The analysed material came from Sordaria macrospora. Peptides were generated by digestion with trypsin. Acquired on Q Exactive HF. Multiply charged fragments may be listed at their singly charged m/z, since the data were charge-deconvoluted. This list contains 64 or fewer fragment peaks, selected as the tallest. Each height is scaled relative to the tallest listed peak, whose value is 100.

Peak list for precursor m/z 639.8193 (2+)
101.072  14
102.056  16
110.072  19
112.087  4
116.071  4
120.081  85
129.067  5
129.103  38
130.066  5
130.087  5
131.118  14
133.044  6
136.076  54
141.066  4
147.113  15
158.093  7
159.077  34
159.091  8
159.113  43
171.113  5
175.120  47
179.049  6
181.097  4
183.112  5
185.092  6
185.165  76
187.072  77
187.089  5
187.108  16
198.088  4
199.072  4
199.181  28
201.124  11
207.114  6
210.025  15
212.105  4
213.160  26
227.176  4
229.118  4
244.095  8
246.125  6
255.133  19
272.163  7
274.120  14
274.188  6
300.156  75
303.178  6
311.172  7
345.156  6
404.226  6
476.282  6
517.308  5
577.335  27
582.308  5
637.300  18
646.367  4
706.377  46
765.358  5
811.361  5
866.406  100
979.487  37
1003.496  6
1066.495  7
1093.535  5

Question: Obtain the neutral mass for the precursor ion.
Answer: First m/z − 1.00728, then × 2: 1277.624 Da.

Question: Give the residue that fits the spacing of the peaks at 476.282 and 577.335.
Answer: A gap of 101.053 fits threonine (T), residue mass 101.048.

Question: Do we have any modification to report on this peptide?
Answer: Yes, record carbamidomethylation on C5.

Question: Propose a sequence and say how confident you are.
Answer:
- DALLC[+57.0215]ETTTVR, 99%

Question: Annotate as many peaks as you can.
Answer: y(7) at 866.406, b(2) at 187.072, b(3) at 300.156, y(1) at 175.120, y(6) at 706.377, y(8) at 979.487, a(2) at 159.077, int(LL-CO) at 199.181, y(5) at 577.335, imm. E at 102.056, int(LC[+57.0215]) at 274.120, int(TV) at 201.124, a(3) at 272.163, y(1)-NH3 at 158.093, y(2) at 274.188, y(4) at 476.282, imm. C(cam) at 133.044, int(LC[+57.0215]-CO) at 246.125, y(10)²⁺ at 582.308, int(TV-H2O) at 183.112, imm. R-NH3 at 112.087, int(LL) at 227.176

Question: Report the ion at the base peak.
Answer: The signal at m/z 866.406 corresponds to y(7), namely the last 7 residues (CETTTVR), charge 1+.